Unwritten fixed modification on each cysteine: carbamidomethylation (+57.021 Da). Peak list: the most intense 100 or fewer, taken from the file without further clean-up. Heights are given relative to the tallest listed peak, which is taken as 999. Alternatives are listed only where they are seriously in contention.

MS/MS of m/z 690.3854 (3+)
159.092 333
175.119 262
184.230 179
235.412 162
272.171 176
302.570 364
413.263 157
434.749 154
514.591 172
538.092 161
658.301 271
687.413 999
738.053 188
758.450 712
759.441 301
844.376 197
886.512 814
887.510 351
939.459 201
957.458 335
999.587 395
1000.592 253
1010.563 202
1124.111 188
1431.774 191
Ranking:
1) LTEDQALWIIQAGTQLLR	probable, 90%
Modifications: none
Formula: C93H153N25O28
Theoretical neutral mass: 2068.1317 Da
Precursor mass error: +1.3 ppm
Share of listed intensity explained: 66%
Protein match: Serine/threonine-protein phosphatase (ASPBRDRAFT_54300, A0A1L9UL65)
Order not shown by the fragments: L1-A6, L7-W8, G13-L17
Explained peaks: immonium W = 159.092, y1 = 175.119, y8-18^2 = 434.749, b6 = 658.301, y6 = 687.413, y7 = 758.450, y8 = 886.512, y8 iso1 = 887.510, b8-18 = 939.459, b8 = 957.458, y9 = 999.587, y9 iso1 = 1000.592

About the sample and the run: organism=Aspergillus brasiliensis CBS 101740. Sample details: strain: CBS 101740; material: conidia; treatment: untreated control; dose: 0 J/cm2. Proteolytic enzyme: trypsin. The instrument in this experiment was Q Exactive HF.